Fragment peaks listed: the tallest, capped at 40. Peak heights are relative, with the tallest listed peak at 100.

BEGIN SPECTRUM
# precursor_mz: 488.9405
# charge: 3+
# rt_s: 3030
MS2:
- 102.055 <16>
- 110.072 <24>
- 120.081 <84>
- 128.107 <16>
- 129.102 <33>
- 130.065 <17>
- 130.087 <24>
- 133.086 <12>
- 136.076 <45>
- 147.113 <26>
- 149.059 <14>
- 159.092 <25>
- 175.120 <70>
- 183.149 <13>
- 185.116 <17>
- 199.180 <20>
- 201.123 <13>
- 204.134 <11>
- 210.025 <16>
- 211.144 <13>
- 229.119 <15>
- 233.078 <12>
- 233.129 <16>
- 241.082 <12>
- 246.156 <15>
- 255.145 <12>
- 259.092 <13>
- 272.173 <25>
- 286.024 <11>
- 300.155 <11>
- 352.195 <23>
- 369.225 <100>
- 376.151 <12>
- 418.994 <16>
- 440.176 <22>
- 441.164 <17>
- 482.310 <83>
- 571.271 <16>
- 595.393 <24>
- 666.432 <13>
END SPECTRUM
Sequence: QAEEILN[Deamidated]AILPPR, probability 0.95
Calculated monoisotopic mass: 1463.7984 Da; Error: +0.9 ppm; Matched intensity: 54%; Bond coverage: 7 of 12; Organism: Homo sapiens; Neutral mass: 1463.800 Da; Residues the ladder does not order: Q1-I5, L6-N7
Annotated peaks:
m/z 102.055: immonium E
m/z 175.120: y1
m/z 183.149: internal-LP-CO
m/z 185.116: y3 2+
m/z 201.123: internal-LN[Deamidated]-CO
m/z 211.144: internal-LP
m/z 229.119: internal-LN[Deamidated]
m/z 241.082: internal-EE-H2O
m/z 255.145: y2-NH3
m/z 259.092: internal-EE
m/z 272.173: y2
m/z 300.155: internal-LN[Deamidated]A
m/z 352.195: y3-NH3
m/z 369.225: y3
m/z 440.176: b4-H2O
m/z 441.164: b4-NH3
m/z 482.310: y4
m/z 571.271: b5
m/z 595.393: y5
m/z 666.432: y6

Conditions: The sample derives from Homo sapiens. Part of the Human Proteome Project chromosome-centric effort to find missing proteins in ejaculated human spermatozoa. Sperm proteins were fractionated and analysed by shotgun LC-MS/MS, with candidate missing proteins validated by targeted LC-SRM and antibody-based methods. Experimental condition: material: ejaculated spermatozoa. The peptides come from proteins digested with trypsin. Acquired with HCD fragmentation.